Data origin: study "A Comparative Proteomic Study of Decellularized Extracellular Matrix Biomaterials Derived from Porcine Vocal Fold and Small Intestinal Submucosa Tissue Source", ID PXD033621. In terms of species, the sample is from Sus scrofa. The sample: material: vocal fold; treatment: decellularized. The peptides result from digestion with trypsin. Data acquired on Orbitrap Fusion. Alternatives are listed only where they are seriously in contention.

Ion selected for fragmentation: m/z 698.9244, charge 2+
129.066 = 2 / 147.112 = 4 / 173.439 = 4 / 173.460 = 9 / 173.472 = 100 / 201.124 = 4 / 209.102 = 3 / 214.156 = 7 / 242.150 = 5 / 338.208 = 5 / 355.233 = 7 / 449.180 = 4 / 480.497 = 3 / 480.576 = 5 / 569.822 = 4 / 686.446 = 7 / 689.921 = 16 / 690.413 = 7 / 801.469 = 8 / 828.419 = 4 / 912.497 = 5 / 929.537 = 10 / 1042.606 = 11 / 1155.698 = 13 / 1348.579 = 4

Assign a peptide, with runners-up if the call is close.
QLLLQDIAELIK 99%

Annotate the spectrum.
y(1)+ at 147.112; a(2)+ at 214.156; b(2)+ at 242.150; b(3)-NH3+ at 338.208; b(3)+ at 355.233; y(6)+ at 686.446; parent-H2O++ at 689.921; parent-NH3++ at 690.413; y(7)+ at 801.469; y(8)-NH3+ at 912.497; y(8)+ at 929.537; y(9)+ at 1042.606; y(10)+ at 1155.698

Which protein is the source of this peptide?
Deacetylase sirtuin-type domain-containing protein (A0A4X1VYR9), residues 55 to 66; the same sequence is also encoded elsewhere (other genes: 3).

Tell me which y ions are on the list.
y1, y6, y7, y8, y9 and y10.

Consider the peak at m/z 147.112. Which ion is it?
Peak at m/z 147.112, assigned y(1)+: the last residue (K), charge 1+.